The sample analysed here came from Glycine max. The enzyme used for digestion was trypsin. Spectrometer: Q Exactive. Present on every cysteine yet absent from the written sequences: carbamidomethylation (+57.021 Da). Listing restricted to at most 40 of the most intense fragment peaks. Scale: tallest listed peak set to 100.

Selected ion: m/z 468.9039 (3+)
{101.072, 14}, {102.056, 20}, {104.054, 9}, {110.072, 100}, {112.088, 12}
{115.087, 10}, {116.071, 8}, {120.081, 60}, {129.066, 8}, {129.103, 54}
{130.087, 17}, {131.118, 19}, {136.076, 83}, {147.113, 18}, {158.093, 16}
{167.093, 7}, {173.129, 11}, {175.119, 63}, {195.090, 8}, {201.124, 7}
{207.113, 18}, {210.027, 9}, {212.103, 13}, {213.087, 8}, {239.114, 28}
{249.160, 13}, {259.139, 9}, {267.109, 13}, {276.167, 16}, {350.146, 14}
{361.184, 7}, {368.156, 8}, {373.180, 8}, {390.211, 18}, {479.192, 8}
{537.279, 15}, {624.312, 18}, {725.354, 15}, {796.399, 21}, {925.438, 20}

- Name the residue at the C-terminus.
  Arginine, symbol R.

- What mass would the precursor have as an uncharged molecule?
  1403.690 Da, obtained as 3 × (m/z − 1.00728).

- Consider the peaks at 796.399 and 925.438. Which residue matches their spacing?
  The gap is 129.039, which matches glutamate (E), residue mass 129.043.

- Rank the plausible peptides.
  LQTHEATSFNTR
Posterior probability: 0.99
Next best: n/a

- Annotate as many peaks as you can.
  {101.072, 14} immonium Q, {102.056, 20} immonium E, {104.054, 9} unknown, {110.072, 100} immonium H, {112.088, 12} immonium R-NH3
{115.087, 10} unknown, {116.071, 8} unknown, {120.081, 60} immonium F, {129.066, 8} unknown, {129.103, 54} unknown
{130.087, 17} unknown, {131.118, 19} unknown, {136.076, 83} unknown, {147.113, 18} unknown, {158.093, 16} y1-NH3
{167.093, 7} unknown, {173.129, 11} unknown, {175.119, 63} y1, {195.090, 8} unknown, {201.124, 7} unknown
{207.113, 18} unknown, {210.027, 9} unknown, {212.103, 13} unknown, {213.087, 8} unknown, {239.114, 28} int(TH)
{249.160, 13} unknown, {259.139, 9} y2-NH3, {267.109, 13} int(HE), {276.167, 16} y2, {350.146, 14} int(THE-H2O)
{361.184, 7} unknown, {368.156, 8} int(THE), {373.180, 8} y3-NH3, {390.211, 18} y3, {479.192, 8} unknown
{537.279, 15} y4, {624.312, 18} y5, {725.354, 15} y6, {796.399, 21} y7, {925.438, 20} y8

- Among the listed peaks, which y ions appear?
  y1, y2, y3, y4, y5, y6, y7 and y8.

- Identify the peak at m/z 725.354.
  m/z 725.354 is labelled y6, which refers to the last 6 residues (TSFNTR), charge 1+.

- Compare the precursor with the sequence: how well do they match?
  Calculation gives m/z 468.9004, hence an error of +7.5 ppm.